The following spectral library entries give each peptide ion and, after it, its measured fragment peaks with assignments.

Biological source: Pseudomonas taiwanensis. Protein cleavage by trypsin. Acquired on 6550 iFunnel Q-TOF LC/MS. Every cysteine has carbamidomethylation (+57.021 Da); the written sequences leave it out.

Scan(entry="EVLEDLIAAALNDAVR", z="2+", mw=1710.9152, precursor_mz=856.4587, productMz=[72.082, 84.045, 86.096, 112.051, 120.082, 136.077, 143.119, 175.119, 185.166, 188.105, 201.119, 229.120, 260.194, 313.132, 381.250, 416.239, 425.181, 548.281, 562.788, 572.307, 586.270, 592.657, 600.279, 612.813, 646.266, 662.879, 687.376, 691.042, 699.358, 700.351, 719.735, 721.258, 741.068, 754.488, 758.414, 790.109, 812.379, 814.715, 821.434, 821.735, 822.747, 823.872, 827.706, 829.450, 831.419, 832.009, 833.645, 844.557, 847.332, 850.949, 858.063, 858.430, 858.865, 859.470, 883.475, 900.488, 918.495, 963.006, 990.545, 1013.566, 1019.012, 1035.830, 1264.180, 1322.553], height=[18.2, 23.2, 100.0, 29.0, 35.7, 25.2, 28.8, 15.7, 21.4, 13.6, 24.8, 31.8, 12.6, 17.3, 13.5, 15.9, 20.8, 20.1, 19.1, 15.7, 13.1, 15.3, 14.6, 12.6, 19.8, 13.8, 14.7, 13.2, 18.4, 20.2, 13.3, 18.9, 16.6, 13.0, 34.9, 15.7, 28.0, 18.3, 27.9, 15.5, 29.7, 15.0, 17.4, 25.9, 31.1, 17.9, 14.4, 19.8, 13.9, 16.4, 18.9, 38.6, 12.8, 38.2, 33.0, 57.6, 12.6, 17.7, 16.0, 55.6, 14.4, 18.4, 13.3, 12.7], ion=["imm. V", "imm. E-18", "imm. L/I", "", "", "", "", "y1", "", "", "", "b2", "", "", "", "", "", "", "", "", "b5", "", "", "", "", "", "y6", "", "b6", "", "", "", "", "", "y7", "", "", "", "", "", "", "", "", "y8", "", "", "", "", "", "", "", "", "", "", "b8", "y9", "", "", "", "y10", "", "", "", ""])
Certainty: high, 98%

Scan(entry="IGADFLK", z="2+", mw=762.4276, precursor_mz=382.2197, productMz=[70.065, 72.081, 74.060, 84.080, 86.096, 88.039, 100.072, 101.071, 110.070, 113.106, 120.080, 129.082, 130.079, 143.117, 144.111, 147.113, 156.077, 171.114, 172.115, 175.119, 180.089, 197.128, 199.127, 215.137, 235.092, 243.133, 244.103, 260.193, 261.158, 295.648, 335.802, 338.177, 340.862, 344.682, 351.296, 354.183, 363.171, 370.529, 373.183, 375.186, 384.740, 385.231, 385.661, 391.161, 403.727, 406.159, 407.273, 420.235, 420.892, 432.707, 433.572, 457.267, 460.222, 470.747, 471.254, 504.246, 522.295, 526.279, 527.275, 592.256, 593.329, 650.350, 655.318, 657.319], height=[4.4, 4.7, 1.5, 2.8, 100.0, 1.4, 1.4, 4.9, 5.2, 1.9, 4.2, 9.2, 5.0, 2.0, 1.9, 2.4, 2.2, 6.9, 1.7, 2.6, 2.1, 1.6, 1.6, 1.5, 2.4, 2.2, 4.9, 2.9, 2.7, 2.1, 1.5, 1.6, 1.3, 1.5, 2.6, 1.9, 2.1, 2.6, 1.7, 3.6, 1.9, 2.3, 1.3, 1.9, 1.5, 1.3, 1.7, 1.3, 2.2, 1.8, 1.6, 1.9, 2.1, 1.6, 1.8, 1.5, 3.9, 5.8, 2.0, 1.5, 7.7, 23.0, 4.1, 1.4], ion=["", "", "", "imm. K-17", "imm. L/I", "imm. D", "", "", "", "", "imm. F", "", "", "a2", "", "y1", "", "b2", "", "", "", "", "", "", "", "", "", "y2", "int FL", "", "", "", "", "", "", "", "", "", "", "", "", "", "", "int GADF", "", "", "y3", "", "", "", "", "", "", "", "", "b5", "y4", "", "", "", "y5", "y6", "", ""])
Certainty: high, 98%

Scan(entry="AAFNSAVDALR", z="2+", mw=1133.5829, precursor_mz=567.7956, productMz=[72.080, 84.080, 86.097, 102.052, 115.086, 120.081, 129.100, 143.110, 144.121, 157.059, 169.096, 171.111, 175.117, 234.121, 242.185, 245.106, 256.094, 262.118, 270.179, 285.150, 290.147, 299.132, 304.173, 349.148, 353.220, 359.227, 360.176, 392.214, 402.173, 414.219, 462.250, 474.269, 488.253, 496.762, 497.266, 545.937, 547.923, 551.556, 556.597, 558.838, 559.294, 562.332, 569.812, 570.303, 570.788, 571.317, 571.647, 573.333, 580.340, 615.359, 644.374, 694.824, 703.895, 713.869, 714.390, 716.392, 731.406, 828.419, 845.450, 847.442, 866.461, 900.528, 975.490, 992.519], height=[11.2, 6.2, 18.1, 6.7, 19.6, 100.0, 6.3, 64.5, 8.3, 6.2, 12.6, 6.0, 25.9, 5.9, 29.2, 23.7, 12.2, 34.3, 7.7, 6.5, 16.3, 8.1, 7.3, 7.9, 7.4, 28.2, 7.7, 5.9, 10.8, 8.4, 5.8, 26.1, 24.1, 18.3, 19.4, 7.0, 7.8, 6.9, 6.0, 8.4, 10.2, 14.6, 23.8, 28.1, 7.6, 18.5, 17.1, 43.5, 6.0, 7.0, 15.5, 7.5, 6.8, 6.0, 6.9, 6.2, 41.3, 8.7, 42.9, 10.9, 22.5, 6.5, 9.0, 11.0], ion=["imm. V", "", "imm. L/I", "", "a2", "imm. F", "", "", "", "", "", "", "y1", "", "", "", "", "int FN", "", "", "b3", "", "", "int FNS", "", "", "", "", "", "y8-18^2", "", "y4", "y9-17^2", "y9^2", "y9^2+i", "", "", "", "", "", "", "", "", "", "", "", "", "y5", "", "", "y6", "", "", "", "", "", "y7", "y8-17", "y8", "", "", "", "y9-17", "y9"])
Certainty: high, 99%